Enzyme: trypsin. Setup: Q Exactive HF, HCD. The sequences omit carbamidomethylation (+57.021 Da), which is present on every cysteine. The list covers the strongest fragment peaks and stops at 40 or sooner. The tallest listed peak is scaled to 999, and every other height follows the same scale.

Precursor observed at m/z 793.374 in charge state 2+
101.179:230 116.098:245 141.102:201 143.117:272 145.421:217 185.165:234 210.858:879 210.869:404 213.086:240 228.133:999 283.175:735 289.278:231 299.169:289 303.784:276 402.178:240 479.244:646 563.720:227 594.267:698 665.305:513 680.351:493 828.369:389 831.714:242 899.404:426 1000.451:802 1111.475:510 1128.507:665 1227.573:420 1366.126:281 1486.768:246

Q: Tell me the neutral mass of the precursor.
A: From (m/z − 1.00728) × 2 we get 1584.733 Da.

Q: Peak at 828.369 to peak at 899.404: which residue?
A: A gap of 71.035 fits alanine (A), residue mass 71.037.

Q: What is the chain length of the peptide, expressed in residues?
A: Its length is 16 residues.

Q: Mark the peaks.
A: y5 = 479.24, y6 = 594.27, y7 = 665.31, y8 = 828.37, y9 = 899.40, y10 = 1000.45, y11 = 1128.51, y12 = 1227.57, b3 = 228.13, y11-NH3 = 1111.48, a2 = 143.12

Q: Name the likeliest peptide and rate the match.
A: GLGMVQTAYAN[Deamidated]GSSTK
Reliability: 99%
Other contenders: none in contention

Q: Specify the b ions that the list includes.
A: b3.

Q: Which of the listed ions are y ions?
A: y5, y6, y7, y8, y9, y10, y11 and y12.